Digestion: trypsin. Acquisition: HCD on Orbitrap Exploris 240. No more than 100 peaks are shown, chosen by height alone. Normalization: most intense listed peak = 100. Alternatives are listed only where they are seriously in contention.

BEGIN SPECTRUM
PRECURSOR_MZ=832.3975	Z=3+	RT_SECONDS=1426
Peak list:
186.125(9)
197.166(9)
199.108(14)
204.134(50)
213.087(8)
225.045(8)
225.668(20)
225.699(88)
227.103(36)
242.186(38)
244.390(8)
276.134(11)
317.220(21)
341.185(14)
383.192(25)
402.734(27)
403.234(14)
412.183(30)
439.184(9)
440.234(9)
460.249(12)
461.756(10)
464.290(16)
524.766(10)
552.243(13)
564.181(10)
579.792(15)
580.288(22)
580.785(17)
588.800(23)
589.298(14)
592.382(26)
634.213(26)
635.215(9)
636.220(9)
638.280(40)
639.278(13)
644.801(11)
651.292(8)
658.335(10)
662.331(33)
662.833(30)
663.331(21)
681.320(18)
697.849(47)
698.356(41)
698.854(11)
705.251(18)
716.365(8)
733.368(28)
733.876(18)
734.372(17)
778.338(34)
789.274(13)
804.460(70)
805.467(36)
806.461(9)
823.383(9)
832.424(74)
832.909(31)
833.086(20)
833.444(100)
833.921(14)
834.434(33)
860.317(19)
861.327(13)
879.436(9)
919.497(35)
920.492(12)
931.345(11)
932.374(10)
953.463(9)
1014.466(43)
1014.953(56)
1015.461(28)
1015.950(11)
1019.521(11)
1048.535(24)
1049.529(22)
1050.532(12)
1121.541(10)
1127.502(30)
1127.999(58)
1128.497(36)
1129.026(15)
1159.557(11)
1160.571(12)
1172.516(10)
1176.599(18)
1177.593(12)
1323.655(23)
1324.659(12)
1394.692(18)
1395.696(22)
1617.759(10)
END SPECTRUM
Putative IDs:
1. LKPEPDAQC[Trioxidation]AAFQEDPDKFLGK, probability 85%
2. another sequence or form, probability 15%
PTMs: trioxidation on C9 | Precursor mass error: +0.8 ppm | Intensity explained: 61% | Cleavages seen: 14 of 21 | Observed mass: 2494.171 Da | Residues whose order the peaks leave open: L1-K2, P3-E4, P5-Q8, P16-D17, G21-K22
Ion assignments:
- y2, 204.134
- y3, 317.220
- y4, 464.290
- y5, 592.382
- y7, 804.460
- y7(2+), 402.734
- y8, 919.497
- y8(2+), 460.249
- y9, 1048.535
- y9(2+), 524.766
- y10, 1176.599
- y10(2+), 588.800
- y11, 1323.655
- y11(2+), 662.331
- y12, 1394.692
- y12(2+), 697.849
- y13(2+), 733.368
- y18(2+), 1014.466
- y20(2+), 1127.502
- b2, 242.186
- b8(2+), 440.234
- b11, 1172.516
- y2-H2O, 186.125
- y10-NH3, 1159.557
- y10-H2O(2+), 579.792
- y10-NH3(2+), 580.288
- b12-H2O(2+), 651.292
- int. PE-CO, 199.108
- int. PD, 213.087
- int. PE, 227.103
- int. FQ, 276.134
- int. PDAQ, 412.183
- int. PEPD, 439.184
- int. PDAQC[Trioxidation]A, 634.213
- int. PEPDAQ, 638.280
- y7(2+) isotope, 403.234
- y10-NH3(2+) isotope, 580.785
- y10(2+) isotope, 589.298
- int. PDAQC[Trioxidation]A isotope, 635.215
- int. PEPDAQ isotope, 639.278
- y11(2+) isotope, 662.833
- y11(2+) 2nd isotope, 663.331
- y12(2+) isotope, 698.356
- y12(2+) 2nd isotope, 698.854
- y13(2+) isotope, 733.876
- y13(2+) 2nd isotope, 734.372
- y7 isotope, 805.467
- y8 isotope, 920.492
- y9 isotope, 1049.529
- y9 2nd isotope, 1050.532
- y20(2+) isotope, 1127.999
- y20(2+) 2nd isotope, 1128.497
- y10-NH3 isotope, 1160.571
- y10 isotope, 1177.593
- y11 isotope, 1324.659
- y12 isotope, 1395.696